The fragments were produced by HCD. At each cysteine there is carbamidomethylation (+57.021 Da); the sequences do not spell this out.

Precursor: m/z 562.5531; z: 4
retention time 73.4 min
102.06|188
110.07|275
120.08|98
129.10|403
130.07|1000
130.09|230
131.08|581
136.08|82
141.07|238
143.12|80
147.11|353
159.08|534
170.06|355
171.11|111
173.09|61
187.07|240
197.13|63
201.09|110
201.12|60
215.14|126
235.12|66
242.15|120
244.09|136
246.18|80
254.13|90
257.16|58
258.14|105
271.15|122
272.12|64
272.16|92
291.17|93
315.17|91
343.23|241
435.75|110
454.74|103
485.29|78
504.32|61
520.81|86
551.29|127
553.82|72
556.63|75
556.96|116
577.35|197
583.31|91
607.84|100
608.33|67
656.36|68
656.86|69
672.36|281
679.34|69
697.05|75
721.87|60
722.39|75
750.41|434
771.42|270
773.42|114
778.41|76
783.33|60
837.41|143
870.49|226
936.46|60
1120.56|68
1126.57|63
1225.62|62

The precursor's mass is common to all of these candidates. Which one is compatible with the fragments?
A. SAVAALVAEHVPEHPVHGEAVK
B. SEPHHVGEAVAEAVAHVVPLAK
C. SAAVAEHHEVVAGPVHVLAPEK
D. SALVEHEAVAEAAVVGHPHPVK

Option D, SALVEHEAVAEAAVVGHPHPVK. How many b and y ions match? 5 for A, 1 for B, 3 for C and 15 for D.

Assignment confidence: confident
Peak assignments: [(147.11, "y(1)"), (246.18, "y(2)"), (343.23, "y(3)"), (577.35, "y(5)"), (771.42, "y(7)"), (870.49, "y(8)"), (435.75, "y(8)^2+"), (485.29, "y(9)^2+"), (520.81, "y(10)^2+"), (656.36, "y(13)^2+"), (583.31, "y(17)^3+"), (697.05, "y(20)^3+"), (159.08, "b(2)"), (272.16, "b(3)"), (837.41, "b(8)"), (129.10, "y(1)-H2O"), (130.09, "y(1)-NH3"), (141.07, "b(2)-H2O"), (131.08, "a(2)"), (242.15, "AVA internal"), (272.12, "AEA internal"), (102.06, "imm(E)"), (110.07, "imm(H)"), (656.86, "y(13)^2+ M+1")]